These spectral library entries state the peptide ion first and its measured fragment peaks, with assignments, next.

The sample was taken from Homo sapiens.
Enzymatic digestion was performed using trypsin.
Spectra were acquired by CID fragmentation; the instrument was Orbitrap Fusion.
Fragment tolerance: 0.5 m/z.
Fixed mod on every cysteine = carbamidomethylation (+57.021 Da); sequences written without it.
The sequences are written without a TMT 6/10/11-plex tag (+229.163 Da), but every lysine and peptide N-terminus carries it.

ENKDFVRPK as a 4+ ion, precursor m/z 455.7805
'555.58': 100
'473.45': 98
'438.54': 91 (y5++)
'450.06': 28 (y7+++ or b7+++)
'488.43': 19 (y8+++)
'546.98': 15 (b5++)
'596.52': 9 (b6++)
'441.00': 9
'531.22': 7
'565.05': 6
'549.24': 6
'550.20': 6
'376.30': 5 (y1+)
'230.21': 5
'429.57': 5
'536.13': 5
'472.58': 4
'444.37': 4
'416.02': 4 (b3++)
'482.39': 4
'447.33': 3
'517.94': 3
'605.01': 3
'437.31': 3
'753.25': 3
'446.63': 2
'588.36': 2
'589.28': 2
'424.51': 2
'591.94': 2
'322.24': 2
'587.35': 2
'402.04': 2
'237.15': 2
'306.86': 2
'612.55': 2
'445.58': 2
'574.59': 2
'403.22': 2
'495.93': 2
'434.33': 2
'323.21': 2
'463.44': 2
'754.47': 1
'582.32': 1
'665.95': 1
'359.33': 1
'653.24': 1
'756.52': 1
'788.16': 1
'562.39': 1
'595.50': 1
'525.29': 1
'464.70': 1
'324.29': 1
'377.32': 1 (y1+ isotope)
Assignment confidence: 99%

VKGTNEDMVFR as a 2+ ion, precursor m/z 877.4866
'1202.62': 100 (b7+)
'859.54': 96
'552.27': 72 (y4+)
'842.78': 54
'845.29': 50
'667.31': 49 (y5+)
'813.33': 44
'601.82': 44 (b7++)
'847.42': 42
'1596.83': 36
'1597.93': 36
'799.15': 33
'716.93': 31 (b9++)
'855.99': 31
'790.28': 25
'837.75': 23
'868.55': 22 (precursor-H2O++)
'850.25': 22
'1087.57': 21 (b6+)
'1598.92': 21
'1595.86': 20
'841.28': 19
'846.28': 17
'854.05': 17
'1068.22': 17
'1579.80': 17 (b10+)
'855.01': 15
'819.90': 15
'836.48': 14
'785.56': 13
'841.97': 13
'867.95': 12
'1425.74': 12 (y10+)
'800.23': 12
'713.33': 11 (y10++)
'810.24': 11
'848.68': 11
'844.16': 11
'824.79': 11
'686.62': 11
'840.06': 10
'865.36': 10
'850.96': 10
'852.80': 10
'823.41': 10
'1599.79': 9
'772.77': 9
'1524.82': 8
'553.15': 8 (y4+ isotope)
'1005.18': 8
'832.25': 8
'544.64': 7
'818.40': 7
'804.22': 7
'849.43': 7
'1432.72': 7 (b9+)
'781.14': 7
'858.12': 7
'1034.98': 7
'778.28': 7 (y6-H2O+)
'839.14': 7
'861.01': 6
'787.13': 6
'815.66': 6
Assignment confidence: 99%

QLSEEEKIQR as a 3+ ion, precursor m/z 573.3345
'781.41': 100
'557.89': 82
'519.75': 81
'772.79': 79 (b9++)
'782.53': 68
'552.10': 67
'780.48': 67
'538.78': 54
'564.97': 47
'652.19': 37 (b7++)
'708.72': 36 (b8++)
'452.05': 33 (y5++)
'516.68': 31 (y6++)
'567.69': 28 (precursor-H2O+++)
'553.46': 26
'387.52': 22 (y4++ or y7+++)
'687.63': 22 (b4+)
'745.17': 22
'555.97': 22
'680.88': 16 (y9++)
'559.39': 15
'536.45': 12
'561.90': 12
'541.71': 11
'230.20': 11
'706.71': 10
'549.36': 9
'758.69': 9
'816.23': 9 (b5+)
'358.28': 9 (b1+)
'458.77': 9
'724.47': 9
'681.71': 9
'471.27': 8 (b2+)
'694.51': 8
'685.34': 8
'547.33': 7
'562.81': 7
'624.85': 7
'175.10': 7 (y1+)
'443.20': 6
'736.20': 6
'530.80': 6
'540.59': 6
'473.51': 5
'543.12': 5
'376.35': 5
'537.86': 5
'457.85': 5
'945.16': 5
'563.41': 5
'817.28': 5 (b5+ isotope)
'550.90': 5
'529.44': 5
'510.45': 5
'489.51': 5
'717.21': 5
'508.04': 4
'330.33': 4 (a1+)
'946.11': 4
'550.16': 4
'478.11': 4
'487.34': 4
'472.32': 4
Assignment confidence: 99%